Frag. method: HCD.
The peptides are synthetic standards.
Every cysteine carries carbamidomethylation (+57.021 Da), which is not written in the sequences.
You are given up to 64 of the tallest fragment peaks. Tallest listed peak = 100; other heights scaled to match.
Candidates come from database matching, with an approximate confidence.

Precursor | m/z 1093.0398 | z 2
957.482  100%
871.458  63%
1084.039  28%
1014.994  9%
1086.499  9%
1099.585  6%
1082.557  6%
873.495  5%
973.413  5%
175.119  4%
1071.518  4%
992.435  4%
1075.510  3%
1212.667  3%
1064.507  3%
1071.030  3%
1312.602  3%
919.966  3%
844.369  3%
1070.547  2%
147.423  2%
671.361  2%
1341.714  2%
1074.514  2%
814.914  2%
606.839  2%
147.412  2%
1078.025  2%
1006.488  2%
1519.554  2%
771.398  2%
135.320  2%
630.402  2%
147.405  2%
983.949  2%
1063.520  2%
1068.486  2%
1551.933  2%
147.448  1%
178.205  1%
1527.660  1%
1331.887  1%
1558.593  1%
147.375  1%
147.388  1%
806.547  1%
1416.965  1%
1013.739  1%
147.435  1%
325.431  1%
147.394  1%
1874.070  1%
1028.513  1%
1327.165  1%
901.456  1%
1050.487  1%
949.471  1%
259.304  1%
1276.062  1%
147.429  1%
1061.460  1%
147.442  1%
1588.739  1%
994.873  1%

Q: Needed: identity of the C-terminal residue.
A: R (arginine).

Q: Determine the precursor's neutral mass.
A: 2184.065 Da, where the mass equals 2 times (m/z − 1.00728).

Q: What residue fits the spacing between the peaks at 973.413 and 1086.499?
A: Measured gap 113.086 versus residue mass 113.084: a match to leucine or isoleucine (L/I).

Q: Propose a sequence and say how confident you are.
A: VGDGDLSAEEIPENEVSLRR
How sure: 99%

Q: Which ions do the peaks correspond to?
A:
- y1, 175.119
- y5, 630.402
- y7, 873.495
- y9, 1099.585
- y10, 1212.667
- y10 2+, 606.839
- y11, 1341.714
- y11 2+, 671.361
- y13 2+, 771.398
- y14 2+, 814.914
- y15 2+, 871.458
- y17 2+, 957.482
- y18 2+, 1014.994
- b9, 844.369
- b10, 973.413
- b11, 1086.499
- b13, 1312.602
- y9-NH3, 1082.557
- y16-H2O 2+, 919.966
- y18-NH3 2+, 1006.488
- b11-H2O, 1068.486
- p-H2O 2+, 1084.039

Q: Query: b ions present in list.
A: b9, b10, b11 and b13.